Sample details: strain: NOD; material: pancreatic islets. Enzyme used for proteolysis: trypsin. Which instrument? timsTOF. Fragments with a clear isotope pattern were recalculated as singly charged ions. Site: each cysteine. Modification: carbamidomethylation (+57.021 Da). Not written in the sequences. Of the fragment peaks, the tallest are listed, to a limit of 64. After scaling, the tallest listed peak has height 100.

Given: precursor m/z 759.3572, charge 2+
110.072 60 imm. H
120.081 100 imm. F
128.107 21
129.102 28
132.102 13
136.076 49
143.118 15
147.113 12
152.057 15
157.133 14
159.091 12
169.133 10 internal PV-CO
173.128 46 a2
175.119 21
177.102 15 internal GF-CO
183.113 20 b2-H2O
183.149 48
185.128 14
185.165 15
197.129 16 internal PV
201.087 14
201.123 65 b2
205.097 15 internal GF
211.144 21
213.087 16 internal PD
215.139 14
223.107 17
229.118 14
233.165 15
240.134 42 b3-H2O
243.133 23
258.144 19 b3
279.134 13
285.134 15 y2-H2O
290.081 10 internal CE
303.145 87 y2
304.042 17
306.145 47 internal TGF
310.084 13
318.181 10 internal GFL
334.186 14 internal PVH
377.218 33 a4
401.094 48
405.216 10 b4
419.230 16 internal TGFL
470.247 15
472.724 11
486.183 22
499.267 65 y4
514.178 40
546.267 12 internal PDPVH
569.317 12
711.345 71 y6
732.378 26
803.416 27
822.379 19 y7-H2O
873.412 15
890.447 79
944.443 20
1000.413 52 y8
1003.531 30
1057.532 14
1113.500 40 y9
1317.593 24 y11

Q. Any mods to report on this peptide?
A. Nope.

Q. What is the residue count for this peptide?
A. Residue count: 13.

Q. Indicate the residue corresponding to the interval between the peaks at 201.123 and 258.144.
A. The difference is 57.021, which corresponds to glycine (G), residue mass 57.021.

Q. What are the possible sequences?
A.
- VTGFLCEPDPVHF (confidence 99%)